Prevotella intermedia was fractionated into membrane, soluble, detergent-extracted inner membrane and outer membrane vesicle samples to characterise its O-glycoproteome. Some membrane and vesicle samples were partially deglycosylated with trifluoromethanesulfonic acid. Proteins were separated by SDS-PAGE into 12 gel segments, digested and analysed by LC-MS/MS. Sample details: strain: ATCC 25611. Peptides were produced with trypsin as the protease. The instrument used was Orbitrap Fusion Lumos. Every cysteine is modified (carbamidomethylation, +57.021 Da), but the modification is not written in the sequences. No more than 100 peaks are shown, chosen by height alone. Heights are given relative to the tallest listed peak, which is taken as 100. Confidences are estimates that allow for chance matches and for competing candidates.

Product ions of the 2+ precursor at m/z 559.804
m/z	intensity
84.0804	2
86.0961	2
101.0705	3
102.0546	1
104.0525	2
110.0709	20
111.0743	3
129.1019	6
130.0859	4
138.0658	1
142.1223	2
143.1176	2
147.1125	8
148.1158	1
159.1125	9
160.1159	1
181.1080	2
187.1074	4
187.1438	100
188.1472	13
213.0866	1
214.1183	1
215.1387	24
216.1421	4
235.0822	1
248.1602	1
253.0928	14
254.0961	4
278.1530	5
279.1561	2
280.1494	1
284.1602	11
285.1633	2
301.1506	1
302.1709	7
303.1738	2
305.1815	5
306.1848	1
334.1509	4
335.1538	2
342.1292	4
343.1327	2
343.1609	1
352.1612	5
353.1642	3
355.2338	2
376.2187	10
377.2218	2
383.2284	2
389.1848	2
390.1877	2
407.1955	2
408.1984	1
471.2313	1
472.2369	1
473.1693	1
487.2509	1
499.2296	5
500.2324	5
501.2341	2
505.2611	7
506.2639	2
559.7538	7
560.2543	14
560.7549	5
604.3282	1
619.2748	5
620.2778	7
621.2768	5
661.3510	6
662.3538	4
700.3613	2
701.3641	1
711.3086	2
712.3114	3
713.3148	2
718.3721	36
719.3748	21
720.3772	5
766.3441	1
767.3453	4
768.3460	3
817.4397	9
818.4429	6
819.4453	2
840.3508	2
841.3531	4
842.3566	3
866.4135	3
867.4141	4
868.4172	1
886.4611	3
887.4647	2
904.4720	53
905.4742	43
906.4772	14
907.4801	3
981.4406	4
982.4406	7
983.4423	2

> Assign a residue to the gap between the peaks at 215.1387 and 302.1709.
Subtraction gives 87.0322, which matches the residue mass of serine (S) (87.0320).

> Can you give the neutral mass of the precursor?
From (m/z − 1.00728) × 2 we get 1117.593 Da.

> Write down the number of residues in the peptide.
Peptide length = 12 residues.

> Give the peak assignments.
84.0804 [imm. K-NH3]; 86.0961 [imm. L/I]; 102.0546 [imm. E]; 129.1019 [y(1)-H2O]; 130.0859 [y(1)-NH3]; 147.1125 [y(1)]; 148.1158 [y(1) isotope]; 159.1125 [internal SV-CO]; 160.1159 [internal SV-CO isotope]; 187.1074 [internal SV]; 187.1438 [a(2)]; 188.1472 [a(2) isotope]; 214.1183 [internal VGG]; 215.1387 [b(2)]; 216.1421 [b(2) isotope]; 248.1602 [y(2)]; 284.1602 [b(3)-H2O]; 285.1633 [b(3)-H2O isotope]; 301.1506 [internal SVGG]; 302.1709 [b(3)]; 303.1738 [b(3) isotope]; 305.1815 [y(3)]; 306.1848 [y(3) isotope]; 343.1609 [internal GGVE]; 376.2187 [y(4)]; 377.2218 [y(4) isotope]; 383.2284 [b(4)-H2O]; 487.2509 [y(5)-H2O]; 505.2611 [y(5)]; 506.2639 [y(5) isotope]; 604.3282 [y(6)]; 661.3510 [y(7)]; 662.3538 [y(7) isotope]; 700.3613 [y(8)-H2O]; 701.3641 [y(8)-H2O isotope]; 718.3721 [y(8)]; 719.3748 [y(8) isotope]; 720.3772 [y(8) 2nd isotope]; 817.4397 [y(9)]; 818.4429 [y(9) isotope]; 819.4453 [y(9) 2nd isotope]; 886.4611 [y(10)-H2O]; 887.4647 [y(10)-H2O isotope]; 904.4720 [y(10)]; 905.4742 [y(10) isotope]; 906.4772 [y(10) 2nd isotope]; 907.4801 [y(10) 3rd isotope]

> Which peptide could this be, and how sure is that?
TISVGGVEAGTK - 0.99
Likely co-fragmented peptide: HDVFPDEMK, 2+, precursor 559.25. Ions: 253.0928 [b(2)]; 278.1530 [y(2)]; 352.1612 [b(3)]; 407.1955 [y(3)]; 499.2296 [b(4)]; 619.2748 [y(5)]; 711.3086 [b(6)]; 766.3441 [y(6)]; 840.3508 [b(7)]